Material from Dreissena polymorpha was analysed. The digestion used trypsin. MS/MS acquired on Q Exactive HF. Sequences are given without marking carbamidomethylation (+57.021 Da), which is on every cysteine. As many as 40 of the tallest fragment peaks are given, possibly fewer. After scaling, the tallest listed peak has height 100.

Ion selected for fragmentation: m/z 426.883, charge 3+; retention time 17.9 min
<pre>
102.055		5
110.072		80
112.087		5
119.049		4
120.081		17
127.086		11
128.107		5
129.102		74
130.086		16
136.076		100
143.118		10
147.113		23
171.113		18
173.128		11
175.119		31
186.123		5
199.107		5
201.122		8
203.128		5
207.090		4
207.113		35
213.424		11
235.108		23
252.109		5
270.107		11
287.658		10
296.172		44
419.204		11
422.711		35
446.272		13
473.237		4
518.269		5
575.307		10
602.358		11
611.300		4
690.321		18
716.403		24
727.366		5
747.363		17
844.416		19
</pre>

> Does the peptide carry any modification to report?
Modifications to report: none.

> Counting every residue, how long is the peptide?
13 amino acid residues.

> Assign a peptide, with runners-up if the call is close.
YAVTPGDEGGGKK [very high]

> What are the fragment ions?
- 136.076: immonium Y
- 129.102: y1-H2O
- 207.113: a2
- 422.711: y9++
- 235.108: b2
- 147.113: y1
- 844.416: y9
- 747.363: y8
- 130.086: y1-NH3
- 446.272: y5
- 270.107: int(PGD)
- 102.055: immonium E
- 473.237: y10++

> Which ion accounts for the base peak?
m/z 136.076, ion immonium Y, the immonium ion of tyrosine.

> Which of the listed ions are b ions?
b2.

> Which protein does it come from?
Sodium/potassium-transporting ATPase subunit alpha (DPMN_079356, A0A9D3YSY5), residues 20 to 32; the same sequence is also encoded elsewhere (other genes: 1).

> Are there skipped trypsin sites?
1; cleavage was missed after K12.